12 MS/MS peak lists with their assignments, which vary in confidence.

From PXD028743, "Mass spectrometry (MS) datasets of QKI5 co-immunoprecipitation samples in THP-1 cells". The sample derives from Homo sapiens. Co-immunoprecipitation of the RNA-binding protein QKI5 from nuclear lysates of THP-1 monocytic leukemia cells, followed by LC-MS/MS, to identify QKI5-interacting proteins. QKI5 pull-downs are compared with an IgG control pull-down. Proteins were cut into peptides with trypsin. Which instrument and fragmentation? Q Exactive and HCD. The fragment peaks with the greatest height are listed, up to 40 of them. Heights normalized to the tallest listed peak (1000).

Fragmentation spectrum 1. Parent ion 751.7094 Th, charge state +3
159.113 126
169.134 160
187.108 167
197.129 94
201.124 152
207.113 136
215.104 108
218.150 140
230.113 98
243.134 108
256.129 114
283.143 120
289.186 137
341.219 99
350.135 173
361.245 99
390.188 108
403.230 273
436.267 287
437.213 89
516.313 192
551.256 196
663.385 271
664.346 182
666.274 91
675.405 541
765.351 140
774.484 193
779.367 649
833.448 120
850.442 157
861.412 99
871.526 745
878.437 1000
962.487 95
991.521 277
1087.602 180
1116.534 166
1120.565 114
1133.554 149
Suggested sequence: (+57.02)-FITDNTVEERIVERAEM(+15.99)K
How sure: 0.30
Lower-ranked matches: something unlisted, probability 0.70
Interpreted peaks:
y6++ 390.188
y6 779.367
y7-NH3 861.412
y7 878.437
y8 991.521

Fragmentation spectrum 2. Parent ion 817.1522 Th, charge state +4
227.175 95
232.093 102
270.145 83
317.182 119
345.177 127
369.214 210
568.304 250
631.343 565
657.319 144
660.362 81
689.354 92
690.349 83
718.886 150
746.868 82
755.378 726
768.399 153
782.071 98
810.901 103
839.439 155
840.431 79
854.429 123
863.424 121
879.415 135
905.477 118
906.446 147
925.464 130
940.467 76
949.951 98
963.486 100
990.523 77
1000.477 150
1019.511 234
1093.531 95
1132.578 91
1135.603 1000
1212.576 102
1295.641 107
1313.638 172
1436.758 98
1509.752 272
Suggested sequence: SSGLYSLSSVVSVTSSSQPVTC(+57.02)NVAHPATNTK
How sure: 0.90
Mods: carbamidomethylation on C22
Elemental formula: C137H225N39O51S
Theoretical neutral mass: 3264.5932 Da
Bond coverage: 12 of 31
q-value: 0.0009
Interpreted peaks:
b3 232.093
int(PAT) 270.145
a4 317.182
b4 345.177
y6 631.343
y12++ 657.319
b7-H2O 690.349
y14-NH3++ 746.868
y14++ 755.378
y7 768.399
y15-NH3++ 810.901
y8 839.439
y17++ 906.446
y18++ 949.951
b10-H2O 963.486
y19++ 1000.477
y21++ 1093.531
y11 1212.576
y12 1313.638
y14 1509.752

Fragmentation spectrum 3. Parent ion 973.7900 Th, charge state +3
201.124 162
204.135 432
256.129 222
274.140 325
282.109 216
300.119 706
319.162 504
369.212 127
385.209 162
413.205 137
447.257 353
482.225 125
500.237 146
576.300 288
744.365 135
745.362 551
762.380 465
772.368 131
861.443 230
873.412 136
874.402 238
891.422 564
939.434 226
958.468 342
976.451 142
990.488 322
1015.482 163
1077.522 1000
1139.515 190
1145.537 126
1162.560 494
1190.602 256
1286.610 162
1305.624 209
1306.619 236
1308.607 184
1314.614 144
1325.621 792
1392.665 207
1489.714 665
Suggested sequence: no confident match

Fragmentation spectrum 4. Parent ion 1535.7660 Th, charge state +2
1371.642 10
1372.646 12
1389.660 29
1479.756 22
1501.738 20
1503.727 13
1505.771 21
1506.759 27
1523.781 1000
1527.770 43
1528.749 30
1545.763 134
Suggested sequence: RLLYGSLVC(+57.02)MSKDNFETFLFATVSNR with an M+2 precursor
How sure: 0.60
Lower-ranked matches: something unlisted, probability 0.40
Interpreted peaks:
b13-H2O 1505.771
b13-NH3 1506.759
b13 1523.781
y13-H2O 1527.770
y13-NH3 1528.749
y13 1545.763

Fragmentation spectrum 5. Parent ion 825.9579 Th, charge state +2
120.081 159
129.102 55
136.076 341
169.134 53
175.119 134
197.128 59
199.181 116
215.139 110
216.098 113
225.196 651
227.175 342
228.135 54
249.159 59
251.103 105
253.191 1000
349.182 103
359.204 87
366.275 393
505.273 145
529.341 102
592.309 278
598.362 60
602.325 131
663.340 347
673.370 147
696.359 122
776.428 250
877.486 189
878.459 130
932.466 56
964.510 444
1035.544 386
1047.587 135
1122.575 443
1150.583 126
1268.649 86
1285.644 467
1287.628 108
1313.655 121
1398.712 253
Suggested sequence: (+26.02)-LLIYSASTLASGVSSR
How sure: 0.85
Lower-ranked matches: something unlisted, probability 0.15
Mods: an acetaldehyde adduct on the N-terminus
Theoretical neutral mass: 1649.8988 Da
Bond coverage: 12 of 15
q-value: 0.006
Interpreted peaks:
immonium Y 136.076
y1 175.119
int(TL-H2O) 197.128
int(LI-CO) 199.181
int(TL) 215.139
int(ASG) 216.098
a2 225.196
int(LI) 227.175
int(YS) 251.103
b2 253.191
y3 349.182
b3 366.275
y5 505.273
b4 529.341
y6 592.309
b5-H2O 598.362
y7 663.340
y8 776.428
y9 877.486
y10 964.510
y11 1035.544
y12 1122.575
y13 1285.644
y14 1398.712

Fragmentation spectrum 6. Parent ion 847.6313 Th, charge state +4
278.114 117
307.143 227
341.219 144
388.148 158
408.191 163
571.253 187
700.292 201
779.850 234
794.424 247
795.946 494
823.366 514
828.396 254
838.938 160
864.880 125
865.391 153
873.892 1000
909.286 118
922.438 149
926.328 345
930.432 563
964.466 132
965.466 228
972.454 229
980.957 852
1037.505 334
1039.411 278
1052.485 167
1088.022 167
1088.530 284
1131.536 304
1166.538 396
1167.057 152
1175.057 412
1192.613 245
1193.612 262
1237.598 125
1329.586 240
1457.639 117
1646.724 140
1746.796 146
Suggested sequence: NSADC(+57.02)TYNLSSTLTLTSTQYNSHKEYTC(+57.02)K
How sure: 0.99
Mods: carbamidomethylation on C5 and carbamidomethylation on C28
Elemental formula: C141H219N39O54S2
Theoretical neutral mass: 3386.5031 Da
Bond coverage: 21 of 28
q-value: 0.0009
Interpreted peaks:
int(YN) 278.114
y2 307.143
b4 388.148
y3 408.191
y4 571.253
y5 700.292
y12++ 779.850
y13++ 823.366
y6 828.396
y14-H2O++ 864.880
y14-NH3++ 865.391
y14++ 873.892
b8 926.328
y15++ 930.432
y7 965.466
y16-NH3++ 972.454
y16++ 980.957
y17++ 1037.505
b9 1039.411
y8 1052.485
y18++ 1088.022
y18++ isotope 1088.530
y19++ 1131.536
y9 1166.538
y20++ 1175.057
y10 1329.586
y11 1457.639
y14 1746.796

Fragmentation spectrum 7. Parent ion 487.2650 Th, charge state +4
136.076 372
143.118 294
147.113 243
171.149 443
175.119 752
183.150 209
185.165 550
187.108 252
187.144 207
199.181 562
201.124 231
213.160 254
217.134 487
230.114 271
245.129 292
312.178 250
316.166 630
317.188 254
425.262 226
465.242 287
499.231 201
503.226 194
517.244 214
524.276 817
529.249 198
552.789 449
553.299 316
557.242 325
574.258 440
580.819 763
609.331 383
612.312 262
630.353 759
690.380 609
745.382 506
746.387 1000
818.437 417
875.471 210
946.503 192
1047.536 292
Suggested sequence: (+57.02)-GGSPFAIVITQQHQIHR
How sure: 0.60
Lower-ranked matches: something unlisted, probability 0.40
Interpreted peaks:
y1 175.119
int(IV-CO) 185.165
int(IV) 213.160
int(PF-CO) 217.134
int(TQ) 230.114
int(PF) 245.129
y2 312.178
int(PFA) 316.166
y3 425.262
y7-NH3++ 465.242
b5 503.226
y8++ 524.276
b6 574.258
y9++ 580.819
y10++ 630.353
y5 690.380
y6 818.437
y7 946.503

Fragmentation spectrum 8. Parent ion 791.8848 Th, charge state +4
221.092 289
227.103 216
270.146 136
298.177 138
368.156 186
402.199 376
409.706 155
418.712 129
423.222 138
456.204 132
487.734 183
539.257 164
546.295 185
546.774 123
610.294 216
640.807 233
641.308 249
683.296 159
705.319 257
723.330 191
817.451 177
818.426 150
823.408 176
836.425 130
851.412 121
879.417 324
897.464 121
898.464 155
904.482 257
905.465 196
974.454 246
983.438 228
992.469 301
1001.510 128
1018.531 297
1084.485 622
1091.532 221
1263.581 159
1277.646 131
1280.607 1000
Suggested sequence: QSSGLYSLSSVVSVTSSSQPVTC(+57.02)NVAHPATN
How sure: 0.90
Mods: carbamidomethylation on C23
Elemental formula: C132H214N38O50S
Theoretical neutral mass: 3163.5092 Da
Bond coverage: 8 of 30
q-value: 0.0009
Interpreted peaks:
int(PAT) 270.146
int(PVT) 298.177
y4 402.199
b5-NH3 456.204
y5 539.257
y6 610.294
y12++ 640.807
y12++ isotope 641.308
b7-H2O 705.319
b7 723.330
y8 823.408
y9 983.438
b10-H2O 992.469
y10 1084.485
b11-H2O 1091.532
y12-NH3 1263.581
b13-H2O 1277.646
y12 1280.607

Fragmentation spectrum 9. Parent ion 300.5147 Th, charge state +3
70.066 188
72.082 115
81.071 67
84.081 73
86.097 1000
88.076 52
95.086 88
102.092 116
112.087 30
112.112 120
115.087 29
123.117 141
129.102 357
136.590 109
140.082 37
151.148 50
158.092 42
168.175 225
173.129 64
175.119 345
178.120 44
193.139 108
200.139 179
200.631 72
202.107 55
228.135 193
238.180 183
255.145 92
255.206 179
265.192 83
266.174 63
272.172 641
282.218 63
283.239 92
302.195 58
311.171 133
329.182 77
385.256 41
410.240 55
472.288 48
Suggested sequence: (+57.02)-VATVSLPR
How sure: 0.70
Lower-ranked matches: something unlisted, probability 0.30
Interpreted peaks:
immonium P 70.066
immonium V 72.082
immonium L/I 86.097
immonium R-NH3 112.087
a1 129.102
y2++ 136.590
y1-NH3 158.092
y1 175.119
a2 200.139
b2 228.135
y2-NH3 255.145
y2 272.172
b3-H2O 311.171
b3 329.182
y3 385.256
b4-H2O 410.240
y4 472.288

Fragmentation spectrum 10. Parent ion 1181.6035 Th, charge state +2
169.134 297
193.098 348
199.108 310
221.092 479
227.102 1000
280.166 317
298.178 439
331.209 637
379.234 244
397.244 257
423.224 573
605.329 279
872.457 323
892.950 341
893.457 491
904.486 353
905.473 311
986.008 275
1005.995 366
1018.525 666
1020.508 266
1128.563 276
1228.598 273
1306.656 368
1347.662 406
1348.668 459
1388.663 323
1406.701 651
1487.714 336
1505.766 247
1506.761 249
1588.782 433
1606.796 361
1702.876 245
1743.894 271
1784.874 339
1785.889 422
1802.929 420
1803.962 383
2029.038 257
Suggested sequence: GYLPEPVTVTWNSGTLTNGVRT
How sure: 0.90
Mods: none
Elemental formula: C105H164N28O34
Theoretical neutral mass: 2361.1965 Da
Bond coverage: 6 of 21
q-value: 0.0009
Interpreted peaks:
a2 193.098
b2 221.092
int(PVT-H2O) 280.166
int(PVT) 298.178
int(PVTV) 397.244
int(PEPV) 423.224
y17-H2O++ 892.950
y17-NH3++ 893.457
y13 1406.701
y14 1505.766
y14 isotope 1506.761
y15-H2O 1588.782
y15 1606.796
y17-NH3 1785.889
y17 1802.929
y19 2029.038

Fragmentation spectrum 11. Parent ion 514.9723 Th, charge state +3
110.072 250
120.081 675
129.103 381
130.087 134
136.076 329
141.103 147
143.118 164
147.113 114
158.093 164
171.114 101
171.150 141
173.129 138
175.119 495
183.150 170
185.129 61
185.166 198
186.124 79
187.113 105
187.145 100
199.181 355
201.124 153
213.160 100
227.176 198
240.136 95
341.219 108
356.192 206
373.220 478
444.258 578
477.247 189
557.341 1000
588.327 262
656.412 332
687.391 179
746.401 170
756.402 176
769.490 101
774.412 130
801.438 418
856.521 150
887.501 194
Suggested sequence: (+57.02)-KQYPISLVLAPTR
How sure: 0.40
Lower-ranked matches: K(+57.02)QYPISLVLAPTR, probability 0.10; something unlisted, probability 0.50
Interpreted peaks under the best match:
immonium Y 136.076
y1-NH3 158.093
int(IS-CO) 173.129
y1 175.119
int(LA) 185.129
int(LV-CO) 185.166
b1 186.124
y3++ 187.113
int(IS) 201.124
int(LV) 213.160
y3-NH3 356.192
y3 373.220
y4 444.258
b3 477.247
y5 557.341
y6 656.412
b5 687.391
b6-H2O 756.402
y7 769.490
b6 774.412
y8 856.521
b7 887.501

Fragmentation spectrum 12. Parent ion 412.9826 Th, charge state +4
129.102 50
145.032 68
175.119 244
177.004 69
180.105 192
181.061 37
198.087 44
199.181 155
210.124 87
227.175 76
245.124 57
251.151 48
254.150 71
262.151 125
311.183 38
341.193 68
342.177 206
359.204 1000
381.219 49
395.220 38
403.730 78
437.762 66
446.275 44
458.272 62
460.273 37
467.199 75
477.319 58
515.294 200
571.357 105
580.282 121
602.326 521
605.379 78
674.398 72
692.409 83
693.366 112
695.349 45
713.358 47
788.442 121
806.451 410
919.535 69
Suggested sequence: GLIYRASTLASGVPSR with an M+1 precursor
How sure: 0.99
Mods: none
Elemental formula: C72H122N22O22
Theoretical neutral mass: 1646.9104 Da
Bond coverage: 8 of 15
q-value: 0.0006
Interpreted peaks:
y1 175.119
y3++ 180.105
int(LI-CO) 199.181
int(LI) 227.175
y2-NH3 245.124
int(GVP) 254.150
y2 262.151
y3-H2O 341.193
y3-NH3 342.177
y3 359.204
b7++ 381.219
y4 458.272
y5 515.294
y6 602.326
b6 674.398